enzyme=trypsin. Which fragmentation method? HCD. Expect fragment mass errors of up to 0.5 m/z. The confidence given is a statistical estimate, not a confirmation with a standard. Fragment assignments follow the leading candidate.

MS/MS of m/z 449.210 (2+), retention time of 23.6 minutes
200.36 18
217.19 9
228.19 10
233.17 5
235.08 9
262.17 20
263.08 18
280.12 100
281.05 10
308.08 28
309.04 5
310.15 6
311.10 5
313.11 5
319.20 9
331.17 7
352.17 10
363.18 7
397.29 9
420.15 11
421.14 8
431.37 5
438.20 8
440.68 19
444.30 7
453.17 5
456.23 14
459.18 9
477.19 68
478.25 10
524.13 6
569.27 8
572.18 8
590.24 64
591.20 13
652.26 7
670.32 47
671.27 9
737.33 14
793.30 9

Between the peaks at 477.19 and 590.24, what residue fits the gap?
Here the gap is 113.05, a match for leucine or isoleucine (L/I) with its residue mass of 113.08.

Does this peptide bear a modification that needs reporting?
Yes, specifically carbamidomethylation on C1.

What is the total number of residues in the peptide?
It has 8 residues.

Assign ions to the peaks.
262.17  y2
363.18  y3
420.15  y4
477.19  y5
590.24  y6
737.33  y7
308.08  b2
421.14  b3
459.18  y5-H2O
280.12  a2
591.20  y6 M+1

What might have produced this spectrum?
C[+57.0215]FIGGTDK - almost certain